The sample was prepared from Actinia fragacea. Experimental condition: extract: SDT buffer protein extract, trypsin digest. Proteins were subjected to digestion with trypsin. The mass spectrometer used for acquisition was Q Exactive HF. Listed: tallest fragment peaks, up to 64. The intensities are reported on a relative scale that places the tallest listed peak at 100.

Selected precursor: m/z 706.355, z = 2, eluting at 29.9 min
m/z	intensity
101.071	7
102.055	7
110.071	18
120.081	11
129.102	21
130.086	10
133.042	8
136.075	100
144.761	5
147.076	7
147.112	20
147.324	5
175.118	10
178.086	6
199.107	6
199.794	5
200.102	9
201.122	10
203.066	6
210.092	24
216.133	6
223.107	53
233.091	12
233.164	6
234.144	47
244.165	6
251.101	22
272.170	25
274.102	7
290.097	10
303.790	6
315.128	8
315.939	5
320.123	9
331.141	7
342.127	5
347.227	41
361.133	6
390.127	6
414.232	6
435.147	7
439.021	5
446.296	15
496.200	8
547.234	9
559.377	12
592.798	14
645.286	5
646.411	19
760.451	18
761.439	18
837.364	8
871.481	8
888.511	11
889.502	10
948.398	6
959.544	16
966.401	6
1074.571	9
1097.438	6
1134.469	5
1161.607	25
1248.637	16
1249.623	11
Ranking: {"YSSDAQNSLVISK": 0.99}
PTMs: none | Theoretical neutral mass: 1410.6991 Da | Explained intensity: 67% | Cleavages seen: 12 of 12 | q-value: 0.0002 | Source protein: Fibronectin type III domain-containing protein-like (LOC116286544, A0A6P8GZP3) | Observed mass: 1410.695 Da
Annotated peaks:
101.071	7	imm(Q)
102.055	7	?
110.071	18	?
120.081	11	?
129.102	21	y1-H2O
130.086	10	y1-NH3
133.042	8	?
136.075	100	imm(Y)
144.761	5	?
147.076	7	?
147.112	20	y1
147.324	5	?
175.118	10	?
178.086	6	?
199.107	6	?
199.794	5	?
200.102	9	internal AQ
201.122	10	internal SL
203.066	6	internal SD
210.092	24	?
216.133	6	y2-H2O
223.107	53	a2
233.091	12	b2-H2O
233.164	6	?
234.144	47	y2
244.165	6	?
251.101	22	b2
272.170	25	?
274.102	7	internal SDA
290.097	10	internal SSD
303.790	6	?
315.128	8	internal DAQ
315.939	5	?
320.123	9	b3-H2O
331.141	7	?
342.127	5	?
347.227	41	y3
361.133	6	internal SSDA
390.127	6	?
414.232	6	internal NSLV
435.147	7	b4-H2O
439.021	5	?
446.296	15	y4
496.200	8	?
547.234	9	?
559.377	12	y5
592.798	14	?
645.286	5	?
646.411	19	y6
760.451	18	y7
761.439	18	?
837.364	8	?
871.481	8	y8-NH3
888.511	11	y8
889.502	10	?
948.398	6	b9-H2O
959.544	16	y9
966.401	6	b9
1074.571	9	y10
1097.438	6	?
1134.469	5	?
1161.607	25	y11
1248.637	16	y12
1249.623	11	?